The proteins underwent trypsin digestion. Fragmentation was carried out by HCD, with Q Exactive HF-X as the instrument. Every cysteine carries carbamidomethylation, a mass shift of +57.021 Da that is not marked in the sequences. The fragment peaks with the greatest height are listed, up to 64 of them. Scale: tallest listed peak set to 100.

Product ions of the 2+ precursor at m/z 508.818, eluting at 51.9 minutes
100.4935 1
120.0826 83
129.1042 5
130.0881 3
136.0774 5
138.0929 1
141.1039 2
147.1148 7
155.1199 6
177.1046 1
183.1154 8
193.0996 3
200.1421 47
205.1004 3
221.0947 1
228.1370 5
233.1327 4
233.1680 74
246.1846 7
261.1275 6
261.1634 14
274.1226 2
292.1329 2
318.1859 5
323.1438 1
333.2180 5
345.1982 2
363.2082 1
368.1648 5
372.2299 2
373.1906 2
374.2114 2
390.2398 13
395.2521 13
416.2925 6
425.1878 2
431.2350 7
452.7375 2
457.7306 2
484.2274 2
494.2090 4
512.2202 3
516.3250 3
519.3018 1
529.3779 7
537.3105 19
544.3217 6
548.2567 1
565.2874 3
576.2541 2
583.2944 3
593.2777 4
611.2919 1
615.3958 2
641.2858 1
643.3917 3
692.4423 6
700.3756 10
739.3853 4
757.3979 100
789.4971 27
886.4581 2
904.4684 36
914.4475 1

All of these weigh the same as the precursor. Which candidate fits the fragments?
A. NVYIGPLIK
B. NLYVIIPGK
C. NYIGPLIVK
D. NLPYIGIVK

Option D.

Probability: 99%
Fragment annotation: 129.1042 y1-H2O | 130.0881 y1-NH3 | 136.0774 Imm-Y | 147.1148 y1 | 200.1421 a2 | 228.1370 b2 | 246.1846 y2 | 374.2114 internal-LPY | 395.2521 y7²⁺ | 416.2925 y4 | 431.2350 internal-PYIG | 529.3779 y5 | 544.3217 internal-PYIGI | 643.3917 internal-PYIGIV | 692.4423 y6 | 789.4971 y7
Probably co-isolated: LFGYFGSVK, charge 2, m/z 509.28; its peaks: 261.1634 b2 | 318.1859 b3 | 333.2180 y3 | 390.2398 y4 | 537.3105 y5 | 700.3756 y6 | 757.3979 y7 | 904.4684 y8